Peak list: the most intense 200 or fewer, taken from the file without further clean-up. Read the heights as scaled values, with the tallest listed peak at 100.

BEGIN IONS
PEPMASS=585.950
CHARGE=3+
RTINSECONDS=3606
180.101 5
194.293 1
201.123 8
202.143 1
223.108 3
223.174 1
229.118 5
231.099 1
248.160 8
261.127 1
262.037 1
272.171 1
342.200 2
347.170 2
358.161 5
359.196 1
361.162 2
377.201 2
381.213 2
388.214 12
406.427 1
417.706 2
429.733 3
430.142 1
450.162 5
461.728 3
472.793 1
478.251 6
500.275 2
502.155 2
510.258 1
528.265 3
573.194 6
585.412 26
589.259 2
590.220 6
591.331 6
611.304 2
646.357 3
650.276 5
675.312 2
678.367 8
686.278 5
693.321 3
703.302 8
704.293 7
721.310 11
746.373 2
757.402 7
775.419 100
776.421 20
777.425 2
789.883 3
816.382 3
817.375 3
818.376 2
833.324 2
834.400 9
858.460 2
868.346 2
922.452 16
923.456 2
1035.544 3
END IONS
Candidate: ISYGNDALM[+15.9949]PSLTETK
Match probability: 0.90
Modified residues: oxidation on M9
Elemental formula: C75H122N18O28S
Backbone bonds with an ion: 11 of 15
Source protein: Amyloid-beta precursor protein (APP, P05067)
Position in protein: 586-601
Taxon: Homo sapiens
Order not fixed by the main ion series: I1-S2, Y3-N5, T15-K16
Fragment matches: 180.10: y3-H2O 2+, 201.12: b2, 231.10: internal-TE, 248.16: y2, 261.13: internal-LM[+15.9949], 359.20: y3-H2O, 377.20: y3, 388.21: y7 2+, 429.73: y8-CH4SO 2+, 450.16: internal-YGND, 461.73: y8 2+, 478.25: y4, 528.27: internal-PSLTE, 591.33: y5, 611.30: y11 2+, 650.28: b6, 678.37: y6, 693.32: a7, 703.30: b7-H2O, 704.29: b7-NH3, 721.31: b7, 757.40: y7-H2O, 775.42: y7, 776.42: y7 13C, 777.43: y7 13C2, 816.38: b8-H2O, 817.38: b8-NH3, 818.38: b8-NH3 13C, 834.40: b8, 858.46: y8-CH4SO, 922.45: y8, 923.46: y8 13C, 1035.54: y9

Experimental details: The sample was obtained from Homo sapiens. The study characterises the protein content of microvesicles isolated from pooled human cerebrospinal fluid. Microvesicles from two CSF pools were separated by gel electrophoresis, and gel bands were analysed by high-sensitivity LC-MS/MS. Sample conditions: material: cerebrospinal fluid microvesicles. Protease for the digest: trypsin. Peptide fragmentation: HCD.